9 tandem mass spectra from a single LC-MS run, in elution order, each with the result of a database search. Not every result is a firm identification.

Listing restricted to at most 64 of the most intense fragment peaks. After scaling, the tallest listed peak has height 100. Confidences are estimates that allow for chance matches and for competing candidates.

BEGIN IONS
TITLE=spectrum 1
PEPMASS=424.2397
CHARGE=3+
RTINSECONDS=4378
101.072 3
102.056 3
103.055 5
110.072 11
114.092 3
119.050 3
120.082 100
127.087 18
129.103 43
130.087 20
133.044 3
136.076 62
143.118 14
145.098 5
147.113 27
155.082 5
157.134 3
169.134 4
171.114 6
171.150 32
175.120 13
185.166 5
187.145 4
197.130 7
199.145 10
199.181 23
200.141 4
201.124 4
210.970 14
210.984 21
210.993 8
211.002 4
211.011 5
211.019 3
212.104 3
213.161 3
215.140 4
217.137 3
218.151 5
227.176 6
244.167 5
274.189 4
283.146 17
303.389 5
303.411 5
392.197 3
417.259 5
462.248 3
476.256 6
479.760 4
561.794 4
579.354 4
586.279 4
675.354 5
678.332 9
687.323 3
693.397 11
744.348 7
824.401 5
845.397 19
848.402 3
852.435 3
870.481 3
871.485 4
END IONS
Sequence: VVLITGTGHGMGK at M+1 - firm
Peaks accounted for: [(147.113, "y1+"), (392.197, "y4+"), (586.279, "y6+"), (687.323, "y7+"), (744.348, "y8+"), (845.397, "y9+"), (199.145, "b2+"), (129.103, "y1-H2O+"), (130.087, "y1-NH3+"), (171.150, "a2+"), (110.072, "imm. H")]

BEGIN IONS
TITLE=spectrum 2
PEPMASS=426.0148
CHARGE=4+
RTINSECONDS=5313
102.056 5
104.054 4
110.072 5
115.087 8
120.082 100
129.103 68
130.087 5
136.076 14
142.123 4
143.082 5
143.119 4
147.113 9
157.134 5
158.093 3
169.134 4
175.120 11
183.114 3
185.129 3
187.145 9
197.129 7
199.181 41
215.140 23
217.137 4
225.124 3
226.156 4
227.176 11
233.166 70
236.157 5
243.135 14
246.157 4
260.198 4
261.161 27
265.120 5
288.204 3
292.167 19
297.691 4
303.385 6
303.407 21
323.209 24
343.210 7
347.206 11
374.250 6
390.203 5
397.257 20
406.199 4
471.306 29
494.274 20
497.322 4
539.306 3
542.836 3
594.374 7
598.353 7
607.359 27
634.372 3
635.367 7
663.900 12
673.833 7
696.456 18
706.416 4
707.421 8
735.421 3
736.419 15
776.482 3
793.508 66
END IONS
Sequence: IIFLEYKPPKPARK at M+1 - firm
Peaks accounted for: [(147.113, "y1+"), (471.306, "y4+"), (236.157, "y4++"), (696.456, "y6+"), (793.508, "y7+"), (397.257, "y7++"), (542.836, "y9++"), (607.359, "y10++"), (227.176, "b2+"), (663.900, "b11++"), (129.103, "y1-H2O+"), (130.087, "y1-NH3+"), (776.482, "y7-NH3+"), (199.181, "a2+"), (215.140, "internal LE-CO"), (225.124, "internal LE-H2O"), (226.156, "internal KP"), (233.166, "internal IF-CO"), (243.135, "internal LE"), (261.161, "internal IF"), (292.167, "internal YK"), (323.209, "internal KPP"), (390.203, "internal FLE"), (406.199, "internal LEY"), (102.056, "imm. E"), (120.082, "imm. F"), (136.076, "imm. Y")]

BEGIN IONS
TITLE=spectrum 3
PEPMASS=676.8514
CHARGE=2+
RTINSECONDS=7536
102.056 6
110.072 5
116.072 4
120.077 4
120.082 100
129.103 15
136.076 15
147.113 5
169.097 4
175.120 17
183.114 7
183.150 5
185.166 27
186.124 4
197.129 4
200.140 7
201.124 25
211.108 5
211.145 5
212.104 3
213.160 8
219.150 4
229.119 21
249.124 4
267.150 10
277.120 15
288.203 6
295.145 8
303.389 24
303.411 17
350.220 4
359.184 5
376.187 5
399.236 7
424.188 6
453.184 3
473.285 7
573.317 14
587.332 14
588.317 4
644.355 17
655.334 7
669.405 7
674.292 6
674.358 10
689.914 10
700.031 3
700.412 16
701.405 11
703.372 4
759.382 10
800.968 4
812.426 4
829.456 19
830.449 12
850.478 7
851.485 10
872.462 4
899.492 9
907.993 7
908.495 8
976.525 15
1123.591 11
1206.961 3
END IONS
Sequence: EVFFELNGQLR at M+1 - good
Peaks accounted for: [(175.120, "y1+"), (288.203, "y2+"), (473.285, "y4+"), (587.332, "y5+"), (700.412, "y6+"), (829.456, "y7+"), (976.525, "y8+"), (1123.591, "y9+"), (229.119, "b2+"), (376.187, "b3+"), (399.236, "y3-NH3+"), (812.426, "y7-NH3+"), (211.108, "b2-H2O+"), (102.056, "a1+"), (201.124, "a2+"), (249.124, "internal FE-CO"), (267.150, "internal FF-CO"), (277.120, "internal FE"), (295.145, "internal FF"), (424.188, "internal FFE"), (120.082, "imm. F")]

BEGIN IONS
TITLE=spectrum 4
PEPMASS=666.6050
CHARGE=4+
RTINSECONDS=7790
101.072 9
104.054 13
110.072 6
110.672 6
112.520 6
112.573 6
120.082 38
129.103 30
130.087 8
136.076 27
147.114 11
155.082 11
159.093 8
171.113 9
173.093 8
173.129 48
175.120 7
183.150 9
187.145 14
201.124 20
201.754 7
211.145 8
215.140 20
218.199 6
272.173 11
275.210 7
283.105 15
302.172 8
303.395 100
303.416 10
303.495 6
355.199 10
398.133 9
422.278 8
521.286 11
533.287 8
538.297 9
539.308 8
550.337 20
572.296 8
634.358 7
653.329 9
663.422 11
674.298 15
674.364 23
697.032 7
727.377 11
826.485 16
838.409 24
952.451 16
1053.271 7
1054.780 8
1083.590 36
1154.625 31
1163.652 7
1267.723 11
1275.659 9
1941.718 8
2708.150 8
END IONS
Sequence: SLSHLDGQNAASLTLAEQYIGAFKK at M+1 - firm
Peaks accounted for: [(147.114, "y1+"), (275.210, "y2+"), (422.278, "y3+"), (550.337, "y5+"), (663.422, "y6+"), (826.485, "y7+"), (1083.590, "y9+"), (1154.625, "y10+"), (634.358, "y11++"), (201.124, "b2+"), (538.297, "b5+"), (653.329, "b6+"), (838.409, "b8+"), (952.451, "b9+"), (129.103, "y1-H2O+"), (130.087, "y1-NH3+"), (533.287, "y9-H2O++"), (173.129, "a2+"), (171.113, "internal IG"), (187.145, "internal LT-CO"), (215.140, "internal LT"), (302.172, "internal SLT"), (101.072, "imm. Q"), (110.072, "imm. H"), (120.082, "imm. F"), (136.076, "imm. Y")]

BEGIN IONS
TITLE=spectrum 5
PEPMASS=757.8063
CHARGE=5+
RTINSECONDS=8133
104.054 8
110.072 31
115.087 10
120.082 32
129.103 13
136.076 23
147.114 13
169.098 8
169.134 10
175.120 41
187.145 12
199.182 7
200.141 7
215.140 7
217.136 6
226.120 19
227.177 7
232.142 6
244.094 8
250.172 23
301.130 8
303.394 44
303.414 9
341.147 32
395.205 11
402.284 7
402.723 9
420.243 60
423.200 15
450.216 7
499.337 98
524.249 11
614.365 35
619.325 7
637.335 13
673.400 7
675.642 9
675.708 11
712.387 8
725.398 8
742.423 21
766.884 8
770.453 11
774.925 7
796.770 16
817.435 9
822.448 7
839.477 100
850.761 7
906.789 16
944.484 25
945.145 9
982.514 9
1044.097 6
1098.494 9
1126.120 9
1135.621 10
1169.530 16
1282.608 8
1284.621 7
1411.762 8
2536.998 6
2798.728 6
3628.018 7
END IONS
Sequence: IDGHTLC[Carbamidomethyl]DSVAIIHYLEETRPQPALLPQDPVKR at M+3 - good
Peaks accounted for: [(175.120, "y1+"), (402.284, "y3+"), (499.337, "y4+"), (250.172, "y4++"), (614.365, "y5+"), (742.423, "y6+"), (839.477, "y7+"), (420.243, "y7++"), (1044.097, "y18++"), (423.200, "b4+"), (524.249, "b5+"), (637.335, "b6+"), (1098.494, "b10+"), (1169.530, "b11+"), (1282.608, "b12+"), (766.884, "b14++"), (725.398, "y6-NH3+"), (822.448, "y7-NH3+"), (619.325, "b6-H2O+"), (395.205, "a4+"), (169.098, "internal PA"), (187.145, "internal TL-CO"), (199.182, "internal II-CO"), (215.140, "internal TL"), (226.120, "internal PQ"), (227.177, "internal II"), (244.094, "internal QD"), (301.130, "internal HY"), (341.147, "internal PQD"), (110.072, "imm. H"), (136.076, "imm. Y")]

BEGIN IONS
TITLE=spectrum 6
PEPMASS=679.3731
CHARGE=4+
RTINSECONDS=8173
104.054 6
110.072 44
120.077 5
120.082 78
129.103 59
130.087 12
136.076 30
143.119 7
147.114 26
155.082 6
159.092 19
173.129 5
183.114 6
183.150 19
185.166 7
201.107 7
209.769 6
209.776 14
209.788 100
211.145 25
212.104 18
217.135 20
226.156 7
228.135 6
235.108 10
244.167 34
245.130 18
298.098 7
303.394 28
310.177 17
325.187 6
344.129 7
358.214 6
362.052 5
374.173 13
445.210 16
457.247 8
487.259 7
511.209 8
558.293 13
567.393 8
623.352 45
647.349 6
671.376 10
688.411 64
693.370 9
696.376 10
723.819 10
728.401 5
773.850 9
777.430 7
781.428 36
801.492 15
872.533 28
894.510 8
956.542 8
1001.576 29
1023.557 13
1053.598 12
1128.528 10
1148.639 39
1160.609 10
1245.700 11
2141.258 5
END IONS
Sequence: KAVADGRGDNVPIFLHEIPNLFYK at M+1 - good
Peaks accounted for: [(147.114, "y1+"), (310.177, "y2+"), (457.247, "y3+"), (781.428, "y6+"), (894.510, "y7+"), (1023.557, "y8+"), (1160.609, "y9+"), (647.349, "b13++"), (777.430, "b15++"), (129.103, "y1-H2O+"), (130.087, "y1-NH3+"), (183.114, "b2-NH3+"), (325.187, "internal IPN"), (358.214, "internal PIF"), (110.072, "imm. H"), (120.082, "imm. F"), (136.076, "imm. Y")]

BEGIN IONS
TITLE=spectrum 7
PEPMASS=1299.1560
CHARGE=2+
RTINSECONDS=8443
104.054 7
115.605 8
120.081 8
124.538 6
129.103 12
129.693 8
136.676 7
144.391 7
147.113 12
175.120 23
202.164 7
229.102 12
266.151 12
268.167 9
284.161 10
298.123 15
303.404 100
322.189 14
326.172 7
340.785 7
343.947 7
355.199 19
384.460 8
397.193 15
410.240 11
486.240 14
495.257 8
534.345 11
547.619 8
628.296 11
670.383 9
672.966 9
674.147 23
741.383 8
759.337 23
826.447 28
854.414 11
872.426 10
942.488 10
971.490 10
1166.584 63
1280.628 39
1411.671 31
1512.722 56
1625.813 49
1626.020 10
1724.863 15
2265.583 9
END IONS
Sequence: MPSVAGTDLVLTMNPQDYEVIFR at M+1 - firm
Peaks accounted for: [(175.120, "y1+"), (322.189, "y2+"), (534.345, "y4+"), (826.447, "y6+"), (1166.584, "y9+"), (1280.628, "y10+"), (1411.671, "y11+"), (1512.722, "y12+"), (1625.813, "y13+"), (1724.863, "y14+"), (229.102, "b2+"), (486.240, "b5+"), (759.337, "b8+"), (872.426, "b9+"), (971.490, "b10+"), (298.123, "b3-H2O+"), (397.193, "b4-H2O+"), (854.414, "b9-H2O+"), (266.151, "internal PSV-H2O"), (284.161, "internal PSV"), (355.199, "internal PSVA"), (104.054, "imm. M"), (120.081, "imm. F")]

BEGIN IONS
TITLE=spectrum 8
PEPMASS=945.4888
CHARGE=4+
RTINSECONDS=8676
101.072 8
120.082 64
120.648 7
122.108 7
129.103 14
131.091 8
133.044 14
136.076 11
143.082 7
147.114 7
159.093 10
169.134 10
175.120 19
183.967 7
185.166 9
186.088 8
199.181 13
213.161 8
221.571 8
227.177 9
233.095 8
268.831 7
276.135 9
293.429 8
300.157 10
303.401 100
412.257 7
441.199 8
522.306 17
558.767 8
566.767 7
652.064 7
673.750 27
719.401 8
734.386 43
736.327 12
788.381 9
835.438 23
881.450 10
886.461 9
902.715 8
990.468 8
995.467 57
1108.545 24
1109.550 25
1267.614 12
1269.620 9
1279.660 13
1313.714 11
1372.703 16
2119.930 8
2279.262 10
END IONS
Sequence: LLANIADTSKDGLISFSEFQAFEGLLC[Carbamidomethyl]TPDALYR at M+3 - tentative
Peaks accounted for: [(175.120, "y1+"), (522.306, "y4+"), (734.386, "y6+"), (835.438, "y7+"), (995.467, "y8+"), (1108.545, "y9+"), (227.177, "b2+"), (412.257, "b4+"), (1269.620, "b24-NH3++"), (199.181, "a2+"), (300.157, "internal IAD"), (101.072, "imm. Q"), (120.082, "imm. F"), (133.044, "imm. C(cam)"), (136.076, "imm. Y"), (1109.550, "y9+ isotope")]

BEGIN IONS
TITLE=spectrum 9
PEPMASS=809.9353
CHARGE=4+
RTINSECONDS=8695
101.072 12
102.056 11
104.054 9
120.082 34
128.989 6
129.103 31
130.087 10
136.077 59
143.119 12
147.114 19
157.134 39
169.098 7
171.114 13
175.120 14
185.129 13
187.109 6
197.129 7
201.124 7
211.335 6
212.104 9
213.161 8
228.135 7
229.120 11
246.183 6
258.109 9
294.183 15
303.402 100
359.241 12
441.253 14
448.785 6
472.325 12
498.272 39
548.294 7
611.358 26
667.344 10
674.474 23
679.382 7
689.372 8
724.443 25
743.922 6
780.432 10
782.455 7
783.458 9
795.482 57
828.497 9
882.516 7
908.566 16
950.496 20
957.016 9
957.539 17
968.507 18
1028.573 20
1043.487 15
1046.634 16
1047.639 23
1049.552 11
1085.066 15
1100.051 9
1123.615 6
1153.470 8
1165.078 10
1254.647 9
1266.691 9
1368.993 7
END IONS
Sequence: TGPPAKDLTSVADAEQFLKDNEIAIIGFFK at M+1 - firm
Peaks accounted for: [(147.114, "y1+"), (294.183, "y2+"), (441.253, "y3+"), (498.272, "y4+"), (611.358, "y5+"), (724.443, "y6+"), (795.482, "y7+"), (908.566, "y8+"), (1266.691, "y11+"), (1049.552, "y18++"), (1085.066, "y19++"), (667.344, "b7+"), (780.432, "b8+"), (968.507, "b10+"), (1100.051, "b21++"), (129.103, "y1-H2O+"), (130.087, "y1-NH3+"), (689.372, "y12-NH3++"), (950.496, "b10-H2O+"), (228.135, "a3+"), (258.109, "internal ADA"), (101.072, "imm. Q"), (102.056, "imm. E"), (120.082, "imm. F")]

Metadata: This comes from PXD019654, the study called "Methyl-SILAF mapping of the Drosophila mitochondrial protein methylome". Species: Drosophila melanogaster. Digest: trypsin. The peptide ions were fragmented by HCD.